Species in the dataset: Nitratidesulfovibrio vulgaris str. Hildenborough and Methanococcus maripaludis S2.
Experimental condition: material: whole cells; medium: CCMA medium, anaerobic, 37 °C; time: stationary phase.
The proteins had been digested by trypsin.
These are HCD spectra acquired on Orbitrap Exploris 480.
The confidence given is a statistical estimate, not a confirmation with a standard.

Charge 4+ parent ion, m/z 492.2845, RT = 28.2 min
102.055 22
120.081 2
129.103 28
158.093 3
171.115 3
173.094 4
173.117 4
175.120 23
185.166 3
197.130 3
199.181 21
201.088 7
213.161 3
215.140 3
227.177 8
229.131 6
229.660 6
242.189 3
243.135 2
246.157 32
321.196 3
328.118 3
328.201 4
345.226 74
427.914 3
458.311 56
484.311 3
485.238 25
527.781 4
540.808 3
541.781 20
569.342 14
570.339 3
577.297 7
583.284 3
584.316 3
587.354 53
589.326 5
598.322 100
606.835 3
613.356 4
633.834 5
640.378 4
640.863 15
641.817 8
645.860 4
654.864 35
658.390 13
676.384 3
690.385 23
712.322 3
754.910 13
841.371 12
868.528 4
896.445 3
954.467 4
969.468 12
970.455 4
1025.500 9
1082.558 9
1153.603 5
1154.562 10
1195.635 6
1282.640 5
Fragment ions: 175.120: y1 +R, 246.157: y2 +A, 345.226: y3 +V, 173.117: y3^2+, 458.311: y4 +I, 229.660: y4^2+, 587.354: y5 +E, 658.390: y6 +A, 227.177: b2 +LL, 484.311: b4 +KE, 613.356: b5 +E, 868.528: b7 +VR, 540.808: b9^2+ +PD, 1195.635: b10 +D, 598.322: b10^2+, 654.864: b11^2+ +I, 690.385: b12^2+ +A, 754.910: b13^2+ +E, 158.093: y1-NH3, 229.131: y2-NH3, 328.201: y3-NH3, 569.342: y5-H2O, 640.378: y6-H2O, 645.860: b11-H2O^2+, 199.181: a2, 171.115: internal VA, 173.094: internal AE-CO, 185.166: internal IV-CO, 201.088: internal AE, 213.161: internal IV, 215.140: internal EI-CO, 242.189: internal LK, 243.135: internal EI, 328.118: internal PDD, 102.055: imm E
Assignment: LLKEEVRPDDIAEIVAR 0.99
Mods: none
Theoretical neutral mass: 1965.0895 Da
Intensity explained: 72%
Bonds covered: 12 of 16
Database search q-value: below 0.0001
Stretches of unproven order: K3-E4, V6-R7, P8-D9